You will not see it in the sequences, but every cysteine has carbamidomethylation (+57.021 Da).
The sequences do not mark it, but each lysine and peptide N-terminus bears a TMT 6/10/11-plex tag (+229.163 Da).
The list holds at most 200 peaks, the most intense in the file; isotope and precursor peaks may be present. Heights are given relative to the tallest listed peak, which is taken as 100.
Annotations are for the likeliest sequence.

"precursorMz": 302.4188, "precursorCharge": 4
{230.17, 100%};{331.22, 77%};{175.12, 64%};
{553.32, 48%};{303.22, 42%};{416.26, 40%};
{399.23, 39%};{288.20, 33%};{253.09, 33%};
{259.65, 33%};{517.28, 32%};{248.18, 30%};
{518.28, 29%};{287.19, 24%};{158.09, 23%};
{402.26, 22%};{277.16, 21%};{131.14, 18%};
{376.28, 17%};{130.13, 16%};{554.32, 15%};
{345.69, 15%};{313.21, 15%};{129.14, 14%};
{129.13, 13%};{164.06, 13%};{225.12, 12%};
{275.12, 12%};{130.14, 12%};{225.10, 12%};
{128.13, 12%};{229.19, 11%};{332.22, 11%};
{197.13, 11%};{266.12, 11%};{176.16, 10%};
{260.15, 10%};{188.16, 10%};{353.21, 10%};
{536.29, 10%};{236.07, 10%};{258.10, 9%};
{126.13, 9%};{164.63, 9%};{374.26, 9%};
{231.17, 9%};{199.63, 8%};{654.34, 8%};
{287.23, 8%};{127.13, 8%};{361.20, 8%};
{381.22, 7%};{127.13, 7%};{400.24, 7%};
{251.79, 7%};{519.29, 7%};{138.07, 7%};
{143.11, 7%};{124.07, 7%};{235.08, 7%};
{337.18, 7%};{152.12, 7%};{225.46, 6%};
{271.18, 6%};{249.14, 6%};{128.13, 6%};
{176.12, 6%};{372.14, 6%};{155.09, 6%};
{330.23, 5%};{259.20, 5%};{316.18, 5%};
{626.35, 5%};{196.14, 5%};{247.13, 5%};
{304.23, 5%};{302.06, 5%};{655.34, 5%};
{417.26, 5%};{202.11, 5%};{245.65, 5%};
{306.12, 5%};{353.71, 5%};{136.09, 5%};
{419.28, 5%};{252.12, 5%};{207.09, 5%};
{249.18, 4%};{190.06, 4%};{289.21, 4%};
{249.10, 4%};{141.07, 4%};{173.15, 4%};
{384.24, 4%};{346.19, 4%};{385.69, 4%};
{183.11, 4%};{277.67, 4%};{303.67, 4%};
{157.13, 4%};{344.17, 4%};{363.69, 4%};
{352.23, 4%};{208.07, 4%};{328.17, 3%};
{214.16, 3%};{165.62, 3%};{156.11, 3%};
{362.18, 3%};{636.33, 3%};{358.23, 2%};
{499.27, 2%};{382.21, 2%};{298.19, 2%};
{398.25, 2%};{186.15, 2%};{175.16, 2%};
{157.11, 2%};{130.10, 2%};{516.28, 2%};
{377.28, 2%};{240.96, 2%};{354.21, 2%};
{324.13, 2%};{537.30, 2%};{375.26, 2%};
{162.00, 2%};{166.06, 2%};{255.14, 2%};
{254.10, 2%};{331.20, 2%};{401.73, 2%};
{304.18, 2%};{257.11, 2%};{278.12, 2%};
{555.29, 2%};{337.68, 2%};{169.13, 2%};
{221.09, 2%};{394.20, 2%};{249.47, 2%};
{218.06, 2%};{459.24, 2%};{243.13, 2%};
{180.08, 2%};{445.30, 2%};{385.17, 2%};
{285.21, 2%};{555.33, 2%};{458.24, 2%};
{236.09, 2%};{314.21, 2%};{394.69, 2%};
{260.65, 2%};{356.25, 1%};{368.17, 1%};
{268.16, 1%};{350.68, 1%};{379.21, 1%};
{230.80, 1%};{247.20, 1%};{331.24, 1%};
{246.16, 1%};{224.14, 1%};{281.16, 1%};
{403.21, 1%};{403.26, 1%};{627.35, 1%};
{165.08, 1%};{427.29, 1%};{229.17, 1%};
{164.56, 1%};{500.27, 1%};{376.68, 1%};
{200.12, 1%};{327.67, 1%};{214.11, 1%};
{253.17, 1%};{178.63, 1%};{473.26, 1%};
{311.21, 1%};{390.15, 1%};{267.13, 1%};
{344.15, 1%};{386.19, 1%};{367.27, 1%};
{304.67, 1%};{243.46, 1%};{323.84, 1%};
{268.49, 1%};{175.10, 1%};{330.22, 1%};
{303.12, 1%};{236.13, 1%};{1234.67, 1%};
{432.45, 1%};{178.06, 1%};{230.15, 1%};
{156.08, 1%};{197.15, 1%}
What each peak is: reporter = 126.13; reporter = 127.13; reporter = 127.13; reporter = 128.13; reporter = 128.13; reporter = 129.13; reporter = 129.14; reporter = 130.13; reporter = 130.14; reporter = 131.14; y1-H2O = 157.11; y1-NH3 = 158.09; y1 = 175.12; y1 iso1 = 176.12; y3-NH3^2+ = 200.12; y6^4+ = 202.11; internal-DH-CO = 225.10; tag ion = 230.17; y5^3+ = 230.80; tag ion iso1 = 231.17; internal-HH-CO = 247.13; internal-DH = 253.09; internal-DH iso1 = 254.10; internal-HQ = 266.12; internal-HQ iso1 = 267.13; y2-NH3 = 271.18; internal-HH = 275.12; y4^2+ = 277.16; y4^2+ iso1 = 277.67; y2 = 288.20; y2 iso1 = 289.21; internal-ADH = 324.13; b4^2+ = 327.67; b1 = 331.22; b1 iso1 = 332.22; y5-NH3^2+ = 337.18; y5-NH3^2+ iso1 = 337.68; y5^2+ = 345.69; y5^2+ iso1 = 346.19; a2 = 374.26; a2 iso1 = 375.26; internal-HQL = 379.21; b2-H2O = 384.24; internal-DHH = 390.15; y6-H2O^2+ = 394.20; y6-NH3^2+ = 394.69; y3-H2O = 398.25; y3-NH3 = 399.23; y3-NH3 iso1 = 400.24; b2 = 402.26; y6^2+ = 403.21; b2 iso1 = 403.26; y3 = 416.26; y3 iso1 = 417.26; b3-H2O = 499.27; b3-H2O iso1 = 500.27; b3 = 517.28; y4-NH3 = 536.29; y4-NH3 iso1 = 537.30; y4 = 553.32; y4 iso1 = 554.32; y4 iso2 = 555.33; a4 = 626.35; a4 iso1 = 627.35; b4-H2O = 636.33; b4 = 654.34; b4 iso1 = 655.34
Peptide matches:
* TADHHQLR: 99%
Modifications: only the fixed ones
Elemental formula: C48[13C]4H84N17[15N]O15
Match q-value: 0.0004
Source protein: Plakophilin-3 (PKP3, Q9Y446)
Protein positions: 666-673

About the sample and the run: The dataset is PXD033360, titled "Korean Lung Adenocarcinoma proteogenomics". This one is from Homo sapiens. Conditions of this sample: material: lung tissue; clinical group: never-smoker lung adenocarcinoma without EGFR or ALK alteration; extract: tryptic peptides, high-pH reversed-phase fraction, global proteome; fraction: 20. The protein sample was treated with trypsin for digestion. Acquisition details: instrument Q Exactive, fragmentation HCD.